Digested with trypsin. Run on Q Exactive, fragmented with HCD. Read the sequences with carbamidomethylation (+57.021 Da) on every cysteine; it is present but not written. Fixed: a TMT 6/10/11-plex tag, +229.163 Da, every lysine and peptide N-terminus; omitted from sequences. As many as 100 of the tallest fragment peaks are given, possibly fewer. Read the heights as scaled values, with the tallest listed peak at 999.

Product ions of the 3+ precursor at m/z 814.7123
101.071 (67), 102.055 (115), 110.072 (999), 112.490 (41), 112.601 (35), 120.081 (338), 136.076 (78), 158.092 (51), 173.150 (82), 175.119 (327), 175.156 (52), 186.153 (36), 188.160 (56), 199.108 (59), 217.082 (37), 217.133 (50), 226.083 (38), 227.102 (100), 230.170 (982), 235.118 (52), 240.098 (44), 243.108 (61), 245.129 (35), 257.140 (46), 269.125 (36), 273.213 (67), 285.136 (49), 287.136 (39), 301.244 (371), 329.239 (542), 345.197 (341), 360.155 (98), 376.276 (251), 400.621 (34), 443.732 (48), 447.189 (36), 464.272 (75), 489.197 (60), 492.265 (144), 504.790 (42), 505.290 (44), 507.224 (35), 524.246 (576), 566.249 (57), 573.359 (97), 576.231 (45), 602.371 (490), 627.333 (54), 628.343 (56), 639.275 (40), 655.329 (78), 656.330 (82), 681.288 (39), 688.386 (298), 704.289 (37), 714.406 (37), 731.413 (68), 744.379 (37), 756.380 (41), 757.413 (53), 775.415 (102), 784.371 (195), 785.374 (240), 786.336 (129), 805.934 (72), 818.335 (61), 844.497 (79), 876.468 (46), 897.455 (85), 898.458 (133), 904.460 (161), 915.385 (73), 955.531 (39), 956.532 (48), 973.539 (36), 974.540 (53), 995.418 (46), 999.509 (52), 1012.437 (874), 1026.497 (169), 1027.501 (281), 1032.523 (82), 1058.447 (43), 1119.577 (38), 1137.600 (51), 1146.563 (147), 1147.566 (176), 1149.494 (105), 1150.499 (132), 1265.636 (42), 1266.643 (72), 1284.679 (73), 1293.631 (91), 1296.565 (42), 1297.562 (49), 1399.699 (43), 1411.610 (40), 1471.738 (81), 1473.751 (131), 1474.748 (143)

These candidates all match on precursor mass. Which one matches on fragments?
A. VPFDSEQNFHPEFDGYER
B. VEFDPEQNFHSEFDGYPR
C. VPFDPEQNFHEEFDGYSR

VPFDSEQNFHPEFDGYER, choice A. Ion types: b and y; matched: 16 for A, 3 for B and 5 for C.

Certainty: 99%
Explained peaks: 101.071 is Imm-Q, 102.055 is Imm-E, 110.072 is Imm-H, 120.081 is Imm-F, 136.076 is Imm-Y, 158.092 is y(1)-NH3, 175.119 is y(1), 199.108 is PE-CO internal, 217.082 is SE internal, 217.133 is PF-CO internal, 227.102 is PE internal, 230.170 is tag ion, 235.118 is HP internal, 243.108 is QN internal, 245.129 is PF internal, 257.140 is FH-CO internal, 285.136 is FH internal, 287.136 is y(2)-NH3, 301.244 is a(1), 329.239 is b(1), 360.155 is PFD internal, 447.189 is PFDS internal, 489.197 is PEFD internal, 507.224 is y(4)-NH3, 524.246 is y(4), 566.249 is y(9)-H2O++, 573.359 is b(3), 576.231 is PFDSE internal, 639.275 is y(5), 688.386 is b(4), 704.289 is PFDSEQ internal, 757.413 is b(5)-H2O, 775.415 is b(5), 786.336 is y(6), 876.468 is a(6), 904.460 is b(6), 915.385 is y(7), 995.418 is y(8)-NH3, 1012.437 is y(8), 1032.523 is b(7), 1146.563 is b(8), 1147.566 is b(8) 13C, 1149.494 is y(9), 1150.499 is y(9) 13C, 1265.636 is a(9), 1293.631 is b(9), 1296.565 is y(10), 1297.562 is y(10) 13C